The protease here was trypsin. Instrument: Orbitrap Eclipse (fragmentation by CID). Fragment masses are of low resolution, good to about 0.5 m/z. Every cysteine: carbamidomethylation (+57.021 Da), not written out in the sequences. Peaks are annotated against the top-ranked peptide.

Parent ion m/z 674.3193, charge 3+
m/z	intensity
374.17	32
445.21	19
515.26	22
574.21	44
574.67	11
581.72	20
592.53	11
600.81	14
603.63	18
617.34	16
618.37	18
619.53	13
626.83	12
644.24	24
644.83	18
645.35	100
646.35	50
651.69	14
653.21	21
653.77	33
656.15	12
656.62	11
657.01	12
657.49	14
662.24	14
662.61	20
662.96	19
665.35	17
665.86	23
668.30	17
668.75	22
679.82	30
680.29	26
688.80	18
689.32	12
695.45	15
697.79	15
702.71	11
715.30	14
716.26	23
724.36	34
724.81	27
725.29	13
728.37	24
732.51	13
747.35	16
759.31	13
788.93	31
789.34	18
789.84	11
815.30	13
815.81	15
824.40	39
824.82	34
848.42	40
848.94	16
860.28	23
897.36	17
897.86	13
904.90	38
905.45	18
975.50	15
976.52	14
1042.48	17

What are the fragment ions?
374.17 → y3 +FAH
445.21 → y4 +A
574.21 → y5 +E
645.35 → y6 +A
716.26 → y7 +A
860.28 → y9 +GS
759.31 → y15²⁺
618.37 → b5
653.77 → b12²⁺
688.80 → b13²⁺ +A
724.36 → b14²⁺ +A
788.93 → b15²⁺ +E
824.40 → b16²⁺ +A
897.86 → b17²⁺ +F
815.30 → y16²⁺ or b16-H2O²⁺
646.35 → y6 M+1

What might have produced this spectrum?
DLYILMSHTSGSAAEAFAH [0.99]